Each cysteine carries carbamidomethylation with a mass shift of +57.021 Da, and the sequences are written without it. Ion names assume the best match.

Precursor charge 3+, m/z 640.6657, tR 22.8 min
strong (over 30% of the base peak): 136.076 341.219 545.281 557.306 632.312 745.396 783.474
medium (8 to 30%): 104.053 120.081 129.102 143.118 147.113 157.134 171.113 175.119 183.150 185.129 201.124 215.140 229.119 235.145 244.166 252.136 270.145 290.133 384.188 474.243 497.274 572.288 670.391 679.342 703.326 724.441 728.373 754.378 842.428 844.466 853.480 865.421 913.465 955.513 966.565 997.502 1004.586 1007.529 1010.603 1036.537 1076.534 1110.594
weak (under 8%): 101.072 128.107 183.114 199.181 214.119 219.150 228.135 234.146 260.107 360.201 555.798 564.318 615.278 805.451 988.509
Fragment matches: {"175.119": "y1 +R", "360.201": "y3 +GQ", "474.243": "y4 +N", "545.281": "y5 +A", "632.312": "y6 +S", "745.396": "y7 +L", "844.466": "y8 +V", "1007.529": "y9 +Y", "185.129": "b2 +AL", "572.288": "b5 +MQQ", "703.326": "b6 +M", "913.465": "b8 +PI", "1076.534": "b9 +Y", "728.373": "y7-17", "157.134": "a2", "183.114": "internal LS-18", "201.124": "internal LS", "260.107": "internal MQ", "101.072": "imm Q", "104.053": "imm M", "136.076": "imm Y"}
Suggested sequence: ALMQQMPIYVLSANGQR
Certainty: 99%
Could also be: nothing close
Modifications: none
Elemental formula: C83H138N24O24S2
Calculated mass: 1918.9757 Da
Explained intensity: 46%
Cleavages seen: 11 of 16
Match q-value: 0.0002
Protein: Serine/threonine kinase YeaG (VC_1872, Q9KQX5)
Position in protein: 125-141
Another precursor seems to contribute: ALLDVTDNIIEGQVVPPK (3+), giving y1 147.113, y2 244.166, y3 341.219, y7 724.441, b8 842.428, y8 853.480, b9 955.513, y9 966.565

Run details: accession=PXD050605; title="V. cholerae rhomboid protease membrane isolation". The sample comes from Vibrio cholerae O1 biovar El Tor str. N16961. Membrane fractions of Vibrio cholerae wild type, a glpG deletion mutant and an rssP insertion mutant were compared by label-free proteomics. The aim was to find proteins that need the rhomboid proteases GlpG or RssP for membrane localization. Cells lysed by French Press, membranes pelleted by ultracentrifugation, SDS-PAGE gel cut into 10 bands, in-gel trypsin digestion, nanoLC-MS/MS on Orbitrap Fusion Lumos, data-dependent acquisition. Recorded for this sample: strain: N16961; material: membrane fraction; fraction: gel band 10. Protease for the digest: trypsin. MS instrument: Orbitrap Fusion Lumos.